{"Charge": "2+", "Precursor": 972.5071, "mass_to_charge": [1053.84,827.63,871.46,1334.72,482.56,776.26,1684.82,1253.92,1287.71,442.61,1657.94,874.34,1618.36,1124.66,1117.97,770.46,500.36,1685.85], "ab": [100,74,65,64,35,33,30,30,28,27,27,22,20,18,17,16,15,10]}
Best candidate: DGLQNYEALLGLTNLSGR(+10.01) (confidence 90%)
Mods: a heavy SILAC label on R18 | Theoretical neutral mass: 1942.9988 Da | Intensity explained: 55% | Cleavages seen: 7 of 17 | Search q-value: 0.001 | Residues whose order the peaks leave open: D1-Y6, T13-N14, L15-R18
Explained peaks: 442.61 -> y4 | 770.46 -> y7 | 827.63 -> y8 | 1053.84 -> y10 | 1124.66 -> y11 | 1253.92 -> y12 | 1117.97 -> b10 | 1287.71 -> b12 | 874.34 -> b8-NH3 | 500.36 -> a5

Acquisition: Species sampled: Mus musculus. The study asks which proteins lie close to the filamin-C (FLNc) Ig-like domains 18-21, including its unique insert, in contracting mouse myotubes, using quantitative BioID. SILAC-labelled C2 myotubes expressing BirA* alone, BirA*-FLNc d18-21 with biotin, or BirA*-FLNc d18-21 without biotin were mixed 1:1:1 before streptavidin pull-down. The sample: strain: C2; material: myotubes; treatment: electrical pulse stimulation 4 h; time: differentiation day 4; extract: streptavidin pull-down of biotinylated proteins; mixed conditions: BirA* control, BirA*-FLNc d18-21 with biotin, BirA*-FLNc d18-21 without biotin. The digest was prepared with trypsin. MS/MS acquired on LTQ Orbitrap Elite. Fragment m/z values are accurate only to about 0.5.